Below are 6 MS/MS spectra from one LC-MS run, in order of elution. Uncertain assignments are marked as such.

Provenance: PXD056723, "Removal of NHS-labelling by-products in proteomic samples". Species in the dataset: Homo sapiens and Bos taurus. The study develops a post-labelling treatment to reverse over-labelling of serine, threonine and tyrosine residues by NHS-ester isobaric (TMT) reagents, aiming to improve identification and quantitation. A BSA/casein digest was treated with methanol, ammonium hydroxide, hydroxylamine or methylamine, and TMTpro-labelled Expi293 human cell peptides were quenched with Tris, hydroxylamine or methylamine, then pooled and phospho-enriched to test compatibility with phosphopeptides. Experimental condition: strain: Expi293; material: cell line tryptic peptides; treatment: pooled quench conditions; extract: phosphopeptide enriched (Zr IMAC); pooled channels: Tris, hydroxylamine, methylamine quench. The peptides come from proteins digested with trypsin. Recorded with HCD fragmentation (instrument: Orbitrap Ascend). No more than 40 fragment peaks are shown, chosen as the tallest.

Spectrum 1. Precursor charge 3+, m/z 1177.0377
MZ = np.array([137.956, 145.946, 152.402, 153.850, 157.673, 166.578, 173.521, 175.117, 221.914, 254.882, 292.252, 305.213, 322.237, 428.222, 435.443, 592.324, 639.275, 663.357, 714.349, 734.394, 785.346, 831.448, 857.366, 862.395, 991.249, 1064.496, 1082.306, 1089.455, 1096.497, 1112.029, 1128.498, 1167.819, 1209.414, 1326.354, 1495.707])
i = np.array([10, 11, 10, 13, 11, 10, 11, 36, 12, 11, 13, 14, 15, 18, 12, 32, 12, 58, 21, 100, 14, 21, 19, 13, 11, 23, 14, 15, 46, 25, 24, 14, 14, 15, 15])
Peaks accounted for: -
Peptide candidates: not identified

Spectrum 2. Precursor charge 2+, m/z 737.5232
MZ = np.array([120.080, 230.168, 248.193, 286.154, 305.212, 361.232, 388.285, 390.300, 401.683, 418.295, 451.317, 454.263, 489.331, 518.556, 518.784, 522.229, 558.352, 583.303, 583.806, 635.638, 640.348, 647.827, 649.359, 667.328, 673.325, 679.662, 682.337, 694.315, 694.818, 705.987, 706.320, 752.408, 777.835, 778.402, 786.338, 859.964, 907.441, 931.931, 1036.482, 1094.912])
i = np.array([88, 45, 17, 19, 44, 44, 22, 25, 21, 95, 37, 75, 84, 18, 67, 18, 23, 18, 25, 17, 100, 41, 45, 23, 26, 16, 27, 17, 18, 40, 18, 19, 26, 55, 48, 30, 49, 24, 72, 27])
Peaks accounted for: -
Peptide candidates: no confident match

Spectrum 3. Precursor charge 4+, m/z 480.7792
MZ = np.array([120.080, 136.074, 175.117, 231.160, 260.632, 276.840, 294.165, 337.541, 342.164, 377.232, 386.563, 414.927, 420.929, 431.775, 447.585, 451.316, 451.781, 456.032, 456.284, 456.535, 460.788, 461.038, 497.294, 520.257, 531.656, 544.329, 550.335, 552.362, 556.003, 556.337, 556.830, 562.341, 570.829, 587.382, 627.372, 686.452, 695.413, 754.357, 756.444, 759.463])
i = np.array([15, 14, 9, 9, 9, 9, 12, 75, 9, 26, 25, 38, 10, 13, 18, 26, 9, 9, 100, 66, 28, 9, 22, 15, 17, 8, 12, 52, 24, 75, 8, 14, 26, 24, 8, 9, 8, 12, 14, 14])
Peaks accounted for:
451.32,y(1) +K(+304.21)
552.36,y(2) +T
231.16,b(1)²⁺ +(+304.21)-R
276.84,b(4)³⁺ +PNR
456.28,precursor-H3PO4⁴⁺
120.08,immonium F
456.54,precursor-H3PO4⁴⁺ M+1
Peptide candidates:
* (+304.21)-RPNRLS(+79.97)FITK(+304.21) (prob. 0.35)
* anything else (prob. 0.65)

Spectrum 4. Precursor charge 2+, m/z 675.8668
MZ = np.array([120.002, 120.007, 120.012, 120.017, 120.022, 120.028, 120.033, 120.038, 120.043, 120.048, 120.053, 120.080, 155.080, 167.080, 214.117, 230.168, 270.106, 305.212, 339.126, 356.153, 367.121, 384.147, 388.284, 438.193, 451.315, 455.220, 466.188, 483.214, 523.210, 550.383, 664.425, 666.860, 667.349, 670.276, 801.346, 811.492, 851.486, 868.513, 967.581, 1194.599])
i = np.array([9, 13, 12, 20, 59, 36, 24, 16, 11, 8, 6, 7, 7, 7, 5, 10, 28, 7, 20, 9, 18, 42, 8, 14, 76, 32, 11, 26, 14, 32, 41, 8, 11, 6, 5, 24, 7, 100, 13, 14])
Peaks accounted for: -
Peptide candidates: unidentified

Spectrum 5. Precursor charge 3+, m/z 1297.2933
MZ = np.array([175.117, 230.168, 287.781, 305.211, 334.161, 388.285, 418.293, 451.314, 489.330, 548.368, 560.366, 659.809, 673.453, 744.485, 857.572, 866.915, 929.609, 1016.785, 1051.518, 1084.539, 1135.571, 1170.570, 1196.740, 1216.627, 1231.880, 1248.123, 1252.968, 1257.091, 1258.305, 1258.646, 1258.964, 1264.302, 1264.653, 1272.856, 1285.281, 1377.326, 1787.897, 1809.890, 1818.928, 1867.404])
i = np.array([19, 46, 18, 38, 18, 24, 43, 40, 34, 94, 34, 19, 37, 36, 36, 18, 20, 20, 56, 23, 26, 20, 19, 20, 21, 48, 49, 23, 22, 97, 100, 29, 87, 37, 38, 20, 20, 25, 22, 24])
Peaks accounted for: -
Peptide candidates: not identified

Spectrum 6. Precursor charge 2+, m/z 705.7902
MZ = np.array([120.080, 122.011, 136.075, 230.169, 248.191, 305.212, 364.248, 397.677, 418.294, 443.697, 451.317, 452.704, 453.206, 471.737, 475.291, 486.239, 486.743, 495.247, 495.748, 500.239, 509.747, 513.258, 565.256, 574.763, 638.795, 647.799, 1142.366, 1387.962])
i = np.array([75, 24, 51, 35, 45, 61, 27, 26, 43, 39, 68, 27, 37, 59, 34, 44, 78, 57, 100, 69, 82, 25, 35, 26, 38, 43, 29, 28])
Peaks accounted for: -
Peptide candidates: unassigned